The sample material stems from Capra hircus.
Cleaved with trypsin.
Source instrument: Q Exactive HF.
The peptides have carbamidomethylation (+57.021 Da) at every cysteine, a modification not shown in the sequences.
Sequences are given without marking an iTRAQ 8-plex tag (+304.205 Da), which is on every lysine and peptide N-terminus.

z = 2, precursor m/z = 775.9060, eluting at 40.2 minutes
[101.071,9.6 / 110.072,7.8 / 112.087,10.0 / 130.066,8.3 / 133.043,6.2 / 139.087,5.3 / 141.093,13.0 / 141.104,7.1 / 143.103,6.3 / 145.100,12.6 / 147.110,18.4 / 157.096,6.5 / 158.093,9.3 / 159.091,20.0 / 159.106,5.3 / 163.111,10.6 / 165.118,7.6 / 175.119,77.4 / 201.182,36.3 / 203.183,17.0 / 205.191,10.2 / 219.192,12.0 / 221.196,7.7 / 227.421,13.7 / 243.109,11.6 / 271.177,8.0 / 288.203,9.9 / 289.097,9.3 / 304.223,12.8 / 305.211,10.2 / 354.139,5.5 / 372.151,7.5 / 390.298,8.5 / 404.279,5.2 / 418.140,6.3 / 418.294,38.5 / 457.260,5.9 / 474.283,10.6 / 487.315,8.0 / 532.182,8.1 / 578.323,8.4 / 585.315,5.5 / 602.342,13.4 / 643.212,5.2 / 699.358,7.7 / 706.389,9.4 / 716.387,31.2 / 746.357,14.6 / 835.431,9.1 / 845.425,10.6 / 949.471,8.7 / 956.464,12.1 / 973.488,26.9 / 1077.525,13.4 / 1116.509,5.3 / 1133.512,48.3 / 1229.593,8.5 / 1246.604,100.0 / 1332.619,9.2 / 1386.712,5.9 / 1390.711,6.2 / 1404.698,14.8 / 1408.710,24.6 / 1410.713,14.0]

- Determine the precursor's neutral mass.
  Computed: 1549.797 Da. Method: (m/z − 1.00728) × 2.

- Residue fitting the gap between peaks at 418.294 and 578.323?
  The match is cysteine (C) with carbamidomethylation: gap 160.029, residue mass 160.031.

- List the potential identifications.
  * LCQENQWLR - 0.99

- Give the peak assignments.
  - imm Q, 101.071
- imm R-NH3, 112.087
- imm C(cam), 133.043
- y(1)-NH3+, 158.093
- imm W, 159.091
- y(1)+, 175.119
- int(NQ), 243.109
- y(2)-NH3+, 271.177
- y(2)+, 288.203
- int(CQ), 289.097
- intact tag, 305.211
- int(QEN-H2O), 354.139
- int(QEN), 372.151
- a(1)+, 390.298
- int(CQE), 418.140
- b(1)+, 418.294
- y(3)-NH3+, 457.260
- y(3)+, 474.283
- int(CQEN), 532.182
- b(2)+, 578.323
- y(4)-NH3+, 585.315
- y(4)+, 602.342
- y(5)-NH3+, 699.358
- b(3)+, 706.389
- y(5)+, 716.387
- b(4)+, 835.431
- y(6)+, 845.425
- b(5)+, 949.471
- y(7)-NH3+, 956.464
- y(7)+, 973.488
- b(6)+, 1077.525
- y(8)+, 1133.512

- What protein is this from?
  Kinesin light chain (A0A8C2SDA3), residues 125 to 133 (not unique: other genes encoding it, 10).

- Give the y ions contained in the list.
  y1, y2, y3, y4, y5, y6, y7 and y8.